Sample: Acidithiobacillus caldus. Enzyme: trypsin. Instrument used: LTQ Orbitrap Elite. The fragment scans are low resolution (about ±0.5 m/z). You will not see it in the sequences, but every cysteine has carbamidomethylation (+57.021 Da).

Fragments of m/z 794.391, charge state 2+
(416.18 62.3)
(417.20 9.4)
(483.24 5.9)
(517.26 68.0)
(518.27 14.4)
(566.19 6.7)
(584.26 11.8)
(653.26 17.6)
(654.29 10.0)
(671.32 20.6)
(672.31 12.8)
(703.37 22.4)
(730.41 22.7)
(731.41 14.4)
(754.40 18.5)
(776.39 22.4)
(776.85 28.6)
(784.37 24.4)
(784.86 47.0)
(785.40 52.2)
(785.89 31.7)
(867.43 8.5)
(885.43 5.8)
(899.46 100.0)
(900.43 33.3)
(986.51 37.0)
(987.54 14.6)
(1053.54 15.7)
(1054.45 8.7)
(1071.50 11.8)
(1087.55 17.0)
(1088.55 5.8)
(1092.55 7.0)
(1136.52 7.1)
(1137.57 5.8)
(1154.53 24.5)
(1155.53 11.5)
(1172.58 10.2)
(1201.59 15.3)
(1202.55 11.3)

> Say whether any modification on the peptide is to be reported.
No, nothing to report.

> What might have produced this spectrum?
1) EGTVNTSPVWTPSGR: near certain, 99%

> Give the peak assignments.
- y4, 416.18
- y4 iso1, 417.20
- b5-H2O, 483.24
- y5, 517.26
- y5 iso1, 518.27
- b6-H2O, 584.26
- b7-H2O, 671.32
- y6, 703.37
- y7-H2O, 784.37
- p-H2O++, 785.40
- b9-H2O, 867.43
- b9, 885.43
- y8, 899.46
- y8 iso1, 900.43
- y9, 986.51
- y9 iso1, 987.54
- b10-H2O, 1053.54
- b10, 1071.50
- y10, 1087.55
- y10 iso1, 1088.55
- b11-H2O, 1154.53
- b11, 1172.58
- y11, 1201.59
- y11 iso1, 1202.55